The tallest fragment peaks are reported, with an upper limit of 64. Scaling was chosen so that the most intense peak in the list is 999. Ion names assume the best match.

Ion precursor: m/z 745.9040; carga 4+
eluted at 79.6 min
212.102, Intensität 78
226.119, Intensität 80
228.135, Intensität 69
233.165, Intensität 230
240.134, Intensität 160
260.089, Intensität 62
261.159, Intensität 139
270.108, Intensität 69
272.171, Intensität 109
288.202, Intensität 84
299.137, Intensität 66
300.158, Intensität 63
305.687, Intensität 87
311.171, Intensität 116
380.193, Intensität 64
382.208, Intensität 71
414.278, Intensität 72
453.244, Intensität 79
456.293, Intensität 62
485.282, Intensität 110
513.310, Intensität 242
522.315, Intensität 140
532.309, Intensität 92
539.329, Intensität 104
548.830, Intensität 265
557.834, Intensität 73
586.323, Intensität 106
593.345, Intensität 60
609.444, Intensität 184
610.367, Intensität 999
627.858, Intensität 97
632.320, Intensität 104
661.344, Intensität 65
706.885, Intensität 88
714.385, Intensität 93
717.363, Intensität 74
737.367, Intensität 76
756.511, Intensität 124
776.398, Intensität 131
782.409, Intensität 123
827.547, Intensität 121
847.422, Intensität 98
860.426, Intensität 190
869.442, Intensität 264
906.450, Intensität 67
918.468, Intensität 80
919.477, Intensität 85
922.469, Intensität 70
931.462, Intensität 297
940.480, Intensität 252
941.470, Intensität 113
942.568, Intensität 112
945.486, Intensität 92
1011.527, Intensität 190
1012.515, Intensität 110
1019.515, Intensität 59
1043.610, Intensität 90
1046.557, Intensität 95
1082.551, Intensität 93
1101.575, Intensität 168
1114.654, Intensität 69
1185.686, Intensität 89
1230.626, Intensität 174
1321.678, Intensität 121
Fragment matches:
288.202: y2 +LR
456.293: y4 +PA
513.310: y5 +G
610.367: y6 +P
305.687: y6++
782.409: y8 +GD
869.442: y9 +S
940.480: y10 +A
1011.527: y11 +A
1082.551: y12 +A
1321.678: y15 +PAA
661.344: y15++
609.444: b5
756.511: b6 +F
827.547: b7 +A
414.278: b7++
942.568: b8 +D
1043.610: b9 +T
522.315: b9++
1114.654: b10 +A
557.834: b10++
1185.686: b11 +A
593.345: b11++
922.469: y10-H2O
548.830: b10-H2O++
627.858: b12-H2O++
706.885: b14-H2O++
226.119: GPA internal
233.165: LF-CO internal
240.134: APA internal
260.089: SGD internal
261.159: LF internal
270.108: GDP internal
311.171: APAA internal
382.208: PAAAA internal
453.244: PAAAAA internal
Proposed sequence: RLLLLFADTAASASASAPAAAAASGDPGPALR (prob. 0.99)
Modified residues: none
Theoretical neutral mass: 2979.5778 Da
Precursor error: +3.1 ppm
Explained intensity: 64%
Backbone bonds with an ion: 17 of 31
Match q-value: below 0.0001
Taxon: Homo sapiens
Residues whose order the peaks leave open: R1-L5, S12-A17, P18-A20, G25-D26, P29-A30, L31-R32

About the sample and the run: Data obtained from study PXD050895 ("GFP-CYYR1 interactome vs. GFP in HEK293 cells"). The sample was obtained from Homo sapiens. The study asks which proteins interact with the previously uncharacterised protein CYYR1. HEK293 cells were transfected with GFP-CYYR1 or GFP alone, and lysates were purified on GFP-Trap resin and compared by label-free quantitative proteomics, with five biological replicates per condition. Experimental condition: strain: HEK293; material: cell lysate; extract: GFP-Trap affinity pull-down. The protein sample was treated with trypsin for digestion. Fragment spectra were generated by HCD and measured on Q Exactive HF-X.